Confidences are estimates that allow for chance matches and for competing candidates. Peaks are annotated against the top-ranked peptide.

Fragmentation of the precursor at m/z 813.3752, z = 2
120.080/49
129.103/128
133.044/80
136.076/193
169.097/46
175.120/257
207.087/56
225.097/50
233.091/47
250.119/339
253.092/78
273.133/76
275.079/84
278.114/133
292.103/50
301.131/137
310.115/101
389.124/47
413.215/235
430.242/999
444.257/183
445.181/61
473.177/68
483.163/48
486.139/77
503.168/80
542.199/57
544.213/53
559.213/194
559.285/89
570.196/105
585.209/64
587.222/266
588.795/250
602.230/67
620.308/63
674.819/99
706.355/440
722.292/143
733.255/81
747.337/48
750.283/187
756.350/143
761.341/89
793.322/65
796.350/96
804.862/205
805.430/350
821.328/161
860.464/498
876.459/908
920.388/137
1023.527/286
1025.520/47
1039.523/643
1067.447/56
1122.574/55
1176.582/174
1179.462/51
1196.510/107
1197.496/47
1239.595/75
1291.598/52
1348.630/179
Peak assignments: 175.120 [y1] | 430.242 [y4] | 559.285 [y5] | 706.355 [y6] | 876.459 [y8] | 1039.523 [y9] | 1176.582 [y10] | 588.795 [y10²⁺] | 1291.598 [y11] | 1348.630 [y12] | 674.819 [y12²⁺] | 756.350 [y13²⁺] | 278.114 [b2] | 587.222 [b5] | 750.283 [b6] | 821.328 [b7] | 920.388 [b8] | 1196.510 [b10] | 413.215 [y4-NH3] | 570.196 [b5-NH3] | 733.255 [b6-NH3] | 250.119 [a2] | 722.292 [a6] | 804.862 [parent-NH3²⁺] | 225.097 [int. DH-CO] | 253.092 [int. DH] | 273.133 [int. HY-CO] | 301.131 [int. HY] | 310.115 [int. GDH] | 473.177 [int. YGDH] | 120.080 [immonium F] | 136.076 [immonium Y]
Peptide: NYGDHYAVFEPGTR
Confidence: 99%
Mass error: +5.4 ppm | Matched intensity: 69% | Bonds covered: 11 of 13 | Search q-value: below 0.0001 | Observed mass: 1624.736 Da

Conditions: Proteolysis was carried out with trypsin. Which instrument? Q Exactive HF.